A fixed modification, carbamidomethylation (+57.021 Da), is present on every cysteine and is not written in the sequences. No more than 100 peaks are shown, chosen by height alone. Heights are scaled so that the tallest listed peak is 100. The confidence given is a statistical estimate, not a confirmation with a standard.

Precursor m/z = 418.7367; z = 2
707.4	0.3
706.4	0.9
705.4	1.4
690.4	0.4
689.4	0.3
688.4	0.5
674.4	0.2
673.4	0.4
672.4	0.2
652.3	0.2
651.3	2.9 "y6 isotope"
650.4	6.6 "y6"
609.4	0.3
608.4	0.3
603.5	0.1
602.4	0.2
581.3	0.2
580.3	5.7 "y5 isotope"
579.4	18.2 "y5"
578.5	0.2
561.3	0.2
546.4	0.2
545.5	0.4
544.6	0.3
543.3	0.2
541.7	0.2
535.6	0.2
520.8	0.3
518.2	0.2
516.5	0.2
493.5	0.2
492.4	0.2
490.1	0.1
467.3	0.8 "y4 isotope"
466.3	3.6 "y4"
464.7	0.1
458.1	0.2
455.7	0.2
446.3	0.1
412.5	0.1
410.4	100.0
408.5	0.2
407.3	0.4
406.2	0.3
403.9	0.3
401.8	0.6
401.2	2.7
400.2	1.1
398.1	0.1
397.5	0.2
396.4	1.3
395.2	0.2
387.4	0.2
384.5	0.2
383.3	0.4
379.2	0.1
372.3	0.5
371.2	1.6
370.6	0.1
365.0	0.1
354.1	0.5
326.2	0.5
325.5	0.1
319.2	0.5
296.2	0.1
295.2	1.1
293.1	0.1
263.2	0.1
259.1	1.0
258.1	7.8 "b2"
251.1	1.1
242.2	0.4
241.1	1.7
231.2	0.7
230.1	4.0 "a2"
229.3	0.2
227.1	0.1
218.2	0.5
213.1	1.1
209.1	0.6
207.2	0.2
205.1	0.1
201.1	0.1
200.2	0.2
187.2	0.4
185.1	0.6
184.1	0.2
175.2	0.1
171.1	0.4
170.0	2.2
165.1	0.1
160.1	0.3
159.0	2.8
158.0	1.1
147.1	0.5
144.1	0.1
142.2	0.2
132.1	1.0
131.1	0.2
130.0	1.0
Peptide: WALFTAK (confident, 98%)
Molecular formula: C42H61N9O9 | Monoisotopic mass: 835.4592 Da | Precursor error: -0.5 ppm | Cleavages seen: 3 of 6 | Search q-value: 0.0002 | Source protein: tRNA uridine 5-carboxymethylaminomethyl modification enzyme C-terminal subdomain domain-containing protein (CHLRE_10g428678v5, A0A2K3D9P2)

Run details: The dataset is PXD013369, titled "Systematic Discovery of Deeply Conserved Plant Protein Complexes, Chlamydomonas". Taxonomy: Chlamydomonas reinhardtii. The digest was prepared with trypsin. Expect fragment mass errors of up to 0.5 m/z.